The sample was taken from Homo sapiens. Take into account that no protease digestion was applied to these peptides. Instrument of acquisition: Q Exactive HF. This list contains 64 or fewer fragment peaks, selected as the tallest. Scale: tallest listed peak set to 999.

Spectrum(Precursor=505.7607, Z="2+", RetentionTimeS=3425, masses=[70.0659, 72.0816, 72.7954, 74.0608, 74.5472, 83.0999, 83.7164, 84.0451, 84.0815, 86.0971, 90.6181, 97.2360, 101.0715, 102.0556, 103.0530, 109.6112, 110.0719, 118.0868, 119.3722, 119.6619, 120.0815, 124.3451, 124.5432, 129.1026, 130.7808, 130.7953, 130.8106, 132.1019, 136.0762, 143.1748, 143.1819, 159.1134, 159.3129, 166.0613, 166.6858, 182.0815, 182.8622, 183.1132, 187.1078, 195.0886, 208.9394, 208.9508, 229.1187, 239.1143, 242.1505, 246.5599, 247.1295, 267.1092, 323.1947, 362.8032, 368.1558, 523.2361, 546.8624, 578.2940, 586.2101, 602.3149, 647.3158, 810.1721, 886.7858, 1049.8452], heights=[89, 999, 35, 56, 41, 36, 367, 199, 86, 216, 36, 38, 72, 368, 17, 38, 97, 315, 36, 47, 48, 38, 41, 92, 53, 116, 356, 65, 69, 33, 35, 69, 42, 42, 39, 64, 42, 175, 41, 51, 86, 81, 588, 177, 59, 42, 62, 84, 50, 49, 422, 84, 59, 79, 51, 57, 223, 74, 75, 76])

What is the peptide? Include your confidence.
THEPISVEV
Confidence: almost certain, 99%
Next best: none in contention

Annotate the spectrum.
70.0659 is imm. P | 72.0816 is imm. V | 74.0608 is a1 | 84.0451 is imm. E-18 | 86.0971 is imm. L/I | 102.0556 is imm. E | 110.0719 is imm. H | 118.0868 is y1 | 159.1134 is int SV-28 | 187.1078 is int SV | 229.1187 is y2-18 | 239.1143 is b2 | 247.1295 is y2 | 267.1092 is int HE | 368.1558 is b3 | 578.2940 is b5 | 647.3158 is b6-18

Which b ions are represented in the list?
b2, b3 and b5.

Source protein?
Selenocysteine insertion sequence-binding protein 2-like (SECISBP2L, Q93073), residues 1003 to 1011.

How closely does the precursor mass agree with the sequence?
Taking 505.7613 as the calculated m/z, the error equals -1.2 ppm.

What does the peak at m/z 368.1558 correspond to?
That's b3 at m/z 368.1558, in other words the first 3 residues (THE), charge 1+.